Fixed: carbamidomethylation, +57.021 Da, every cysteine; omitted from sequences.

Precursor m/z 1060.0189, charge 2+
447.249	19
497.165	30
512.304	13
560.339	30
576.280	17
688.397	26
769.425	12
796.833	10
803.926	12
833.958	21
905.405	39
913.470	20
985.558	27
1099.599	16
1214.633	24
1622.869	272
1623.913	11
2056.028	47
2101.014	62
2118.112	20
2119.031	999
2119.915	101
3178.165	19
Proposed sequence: FM[Oxidation]SDPPTLDNPSIQISNVK (90%)
Molecular formula: C92H147N23O32S
Precursor mass error: -3.3 ppm
Share of listed intensity explained: 80%
Backbone bonds with an ion: 7 of 18
Order not shown by the fragments: F1-D4, P5-L8, P11-I13, S16-K19
Peak identities: 447.249 (y4+), 560.339 (y5+), 688.397 (y6+), 985.558 (y9+), 1099.599 (y10+), 1214.633 (y11+), 1622.869 (y15+), 497.165 (b4+), 905.405 (b8+), 2119.031 (p+)

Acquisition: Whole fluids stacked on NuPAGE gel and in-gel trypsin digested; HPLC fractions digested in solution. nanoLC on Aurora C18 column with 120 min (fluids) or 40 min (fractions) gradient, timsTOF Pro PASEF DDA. The protease here was trypsin. Analysis was carried out on timsTOF Pro.